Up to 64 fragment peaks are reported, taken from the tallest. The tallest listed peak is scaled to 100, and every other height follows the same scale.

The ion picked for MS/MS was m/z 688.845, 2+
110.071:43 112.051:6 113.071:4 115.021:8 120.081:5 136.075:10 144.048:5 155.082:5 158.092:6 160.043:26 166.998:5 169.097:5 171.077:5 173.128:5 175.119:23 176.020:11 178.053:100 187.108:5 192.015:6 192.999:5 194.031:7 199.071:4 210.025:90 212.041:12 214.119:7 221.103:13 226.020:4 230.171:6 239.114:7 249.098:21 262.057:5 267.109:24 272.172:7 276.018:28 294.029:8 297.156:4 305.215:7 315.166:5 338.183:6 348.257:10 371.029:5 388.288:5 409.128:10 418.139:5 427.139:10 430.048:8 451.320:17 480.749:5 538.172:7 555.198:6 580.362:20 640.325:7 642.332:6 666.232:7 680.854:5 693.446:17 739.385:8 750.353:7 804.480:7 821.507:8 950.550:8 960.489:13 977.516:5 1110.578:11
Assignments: {"110.071": "H immonium", "239.114": "a2", "249.098": "b2-H2O", "267.109": "b2", "305.215": "cleaved tag", "409.128": "b3-H2O", "418.139": "internal C(+57.02)EQ", "427.139": "b3", "451.320": "y1", "538.172": "b4-H2O", "555.198": "internal HC(+57.02)EQ", "580.362": "y2", "666.232": "b5-H2O", "693.446": "y3", "804.480": "y4-NH3", "821.507": "y4", "950.550": "y5", "1110.578": "y6"}
Putative IDs: {"EHC(+57.02)EQLEK(+304.21)": "99%"}
Mods: carbamidomethylation on C3 and a TMTpro tag on K8
Chemical formula: C51[13C]7H94N14[15N]2O20S
Share of listed intensity explained: 30%
Precursor neutral mass: 1375.675 Da

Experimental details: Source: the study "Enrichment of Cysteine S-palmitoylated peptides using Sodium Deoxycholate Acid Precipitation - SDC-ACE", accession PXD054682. Species in the dataset: Acyrthosiphon pisum and Mus musculus. Sample details: material: tissue membrane protein fraction (pooled TMT mix of six tissues); tmt channels: kidney, heart, brain, liver, brown adipose tissue, white adipose tissue (2 replicates each), tissue mixture; extract: SDC-ACE enriched de-palmitoylated peptides; method: TMTpro labelling, high pH RP fractionation, Orbitrap Exploris 480, HCD; fraction: high pH fraction 04. Proteins were subjected to digestion with trypsin. Peptide fragmentation: HCD.